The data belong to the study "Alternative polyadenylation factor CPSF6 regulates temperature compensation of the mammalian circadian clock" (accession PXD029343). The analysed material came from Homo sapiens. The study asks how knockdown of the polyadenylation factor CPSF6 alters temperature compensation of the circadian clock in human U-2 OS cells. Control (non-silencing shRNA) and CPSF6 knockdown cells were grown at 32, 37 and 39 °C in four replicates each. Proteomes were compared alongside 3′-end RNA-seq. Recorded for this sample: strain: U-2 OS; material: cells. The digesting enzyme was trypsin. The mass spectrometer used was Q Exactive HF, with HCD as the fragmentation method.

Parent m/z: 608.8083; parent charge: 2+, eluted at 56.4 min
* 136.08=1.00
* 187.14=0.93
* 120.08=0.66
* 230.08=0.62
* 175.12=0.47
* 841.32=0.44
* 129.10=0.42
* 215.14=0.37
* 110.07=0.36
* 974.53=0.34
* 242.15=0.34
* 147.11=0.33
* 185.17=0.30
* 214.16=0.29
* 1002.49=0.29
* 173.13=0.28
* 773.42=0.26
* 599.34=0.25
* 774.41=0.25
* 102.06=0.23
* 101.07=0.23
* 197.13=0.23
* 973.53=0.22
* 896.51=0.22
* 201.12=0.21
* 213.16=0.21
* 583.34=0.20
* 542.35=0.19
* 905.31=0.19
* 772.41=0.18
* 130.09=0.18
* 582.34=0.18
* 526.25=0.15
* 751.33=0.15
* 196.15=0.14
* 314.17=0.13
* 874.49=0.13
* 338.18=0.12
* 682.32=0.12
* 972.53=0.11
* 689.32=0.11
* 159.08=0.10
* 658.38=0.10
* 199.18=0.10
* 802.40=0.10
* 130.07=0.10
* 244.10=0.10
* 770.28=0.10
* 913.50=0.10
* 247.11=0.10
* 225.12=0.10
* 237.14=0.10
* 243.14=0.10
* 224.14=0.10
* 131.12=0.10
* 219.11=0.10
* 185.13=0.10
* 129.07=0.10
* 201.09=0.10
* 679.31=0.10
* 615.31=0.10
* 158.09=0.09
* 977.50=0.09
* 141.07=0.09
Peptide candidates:
1. TLAELYTYDK [secure]
Mods: none | Elemental formula: C56H85N11O19 | Mass error: -0.2 ppm | Intensity explained: 33% | Bonds covered: 5 of 9 | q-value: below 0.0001 | Protein match: Vacuolar protein sorting-associated protein 41 homolog (VPS41, P49754) | Protein positions: 513-522 | Measured neutral mass: 1215.602 Da | Stretches of unproven order: T1-L2, A3-E4, T7-D9
Peak identities: imm. E at 102.06, y1-H2O at 129.10, y1-NH3 at 130.09, imm. Y at 136.08, y1 at 147.11, a2 at 187.14, b2-H2O at 197.13, b2 at 215.14, int LAE at 314.17, y4 at 526.25, y5 at 689.32, b7-H2O at 774.41, y6 at 802.40, y8 at 1002.49